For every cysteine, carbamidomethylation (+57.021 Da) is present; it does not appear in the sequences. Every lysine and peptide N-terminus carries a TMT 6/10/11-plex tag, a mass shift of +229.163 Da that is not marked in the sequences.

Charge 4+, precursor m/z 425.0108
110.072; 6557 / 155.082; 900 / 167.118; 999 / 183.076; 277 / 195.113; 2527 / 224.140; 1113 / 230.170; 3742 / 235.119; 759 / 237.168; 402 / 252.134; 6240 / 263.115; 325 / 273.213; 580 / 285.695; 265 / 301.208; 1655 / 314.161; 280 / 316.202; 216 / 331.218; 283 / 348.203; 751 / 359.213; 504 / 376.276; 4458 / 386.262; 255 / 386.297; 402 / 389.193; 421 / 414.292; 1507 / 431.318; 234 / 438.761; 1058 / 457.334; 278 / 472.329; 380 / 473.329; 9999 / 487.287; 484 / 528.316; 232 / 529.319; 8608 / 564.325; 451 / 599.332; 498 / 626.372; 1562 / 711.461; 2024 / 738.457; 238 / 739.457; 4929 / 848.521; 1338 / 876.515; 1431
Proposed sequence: ALDPLHPPGPPK (99%)
Mods: only the fixed ones
Chemical formula: C74[13C]8H131N17[15N]2O19
Precursor mass error: +3.7 ppm
Share of listed intensity explained: 93%
Backbone bonds with an ion: 10 of 11
Taxon: Mus musculus
Identified fragments: 110.072 [imm(H)]; 155.082 [int(PG)]; 167.118 [int(PP-CO)]; 195.113 [int(PP)]; 230.170 [tag ion]; 235.119 [int(HP)]; 237.168 [y2++]; 252.134 [int(PPG)]; 273.213 [a1]; 285.695 [y3++]; 301.208 [b1]; 348.203 [int(PLH)]; 376.276 [y1]; 386.297 [a2]; 389.193 [int(HPPG)]; 414.292 [b2]; 438.761 [b6++]; 473.329 [y2]; 487.287 [b7++]; 529.319 [b3]; 564.325 [b9++]; 599.332 [int(PLHPPG)]; 626.372 [b4]; 711.461 [a5]; 739.457 [b5]; 848.521 [a6]; 876.515 [b6]

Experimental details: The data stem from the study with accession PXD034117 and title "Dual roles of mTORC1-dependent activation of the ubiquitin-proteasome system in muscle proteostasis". The origin of the sample is Mus musculus. Experimental condition: material: skeletal muscle. The proteins underwent trypsin digestion. Instrument: Q Exactive HF.